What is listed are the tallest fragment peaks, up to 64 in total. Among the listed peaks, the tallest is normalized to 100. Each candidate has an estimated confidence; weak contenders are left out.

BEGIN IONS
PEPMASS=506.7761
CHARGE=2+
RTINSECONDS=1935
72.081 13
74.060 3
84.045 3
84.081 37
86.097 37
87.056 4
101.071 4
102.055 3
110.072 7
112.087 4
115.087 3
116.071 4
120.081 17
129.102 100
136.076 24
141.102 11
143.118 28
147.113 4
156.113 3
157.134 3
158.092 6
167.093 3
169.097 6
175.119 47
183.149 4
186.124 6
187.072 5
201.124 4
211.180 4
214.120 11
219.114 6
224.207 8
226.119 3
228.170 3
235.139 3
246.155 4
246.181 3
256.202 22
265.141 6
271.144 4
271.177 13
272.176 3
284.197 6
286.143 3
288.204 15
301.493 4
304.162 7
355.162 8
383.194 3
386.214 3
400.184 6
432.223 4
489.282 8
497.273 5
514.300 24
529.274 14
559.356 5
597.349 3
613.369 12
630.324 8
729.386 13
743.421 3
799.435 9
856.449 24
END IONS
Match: (cam)-VGGEVPELR (strong, 90%)
Elemental formula: C43H73N13O15 | Precursor error: +2.7 ppm | Matched intensity: 52% | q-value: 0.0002
Annotation: {"129.10": "a1", "175.12": "y1", "86.10": "immonium L/I", "856.45": "y8", "514.30": "y4", "288.20": "y2", "72.08": "immonium V", "271.18": "y2-NH3", "613.37": "y5", "214.12": "b2", "799.44": "y7", "186.12": "a2", "400.18": "b4", "158.09": "y1-NH3", "497.27": "y4-NH3", "187.07": "int GE", "271.14": "b3", "112.09": "immonium R-NH3", "84.05": "immonium E-H2O", "102.06": "immonium E", "383.19": "int GEVP", "286.14": "int GEV"}

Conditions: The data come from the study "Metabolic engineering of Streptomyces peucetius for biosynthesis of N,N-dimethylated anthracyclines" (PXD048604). Species: Streptomyces peucetius subsp. caesius. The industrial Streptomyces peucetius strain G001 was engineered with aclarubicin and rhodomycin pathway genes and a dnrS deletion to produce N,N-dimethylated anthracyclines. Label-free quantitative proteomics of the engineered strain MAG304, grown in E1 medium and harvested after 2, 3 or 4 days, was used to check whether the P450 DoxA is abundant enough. Protein cleavage by trypsin. The instrument in this experiment was Q Exactive HF; ions were fragmented by HCD.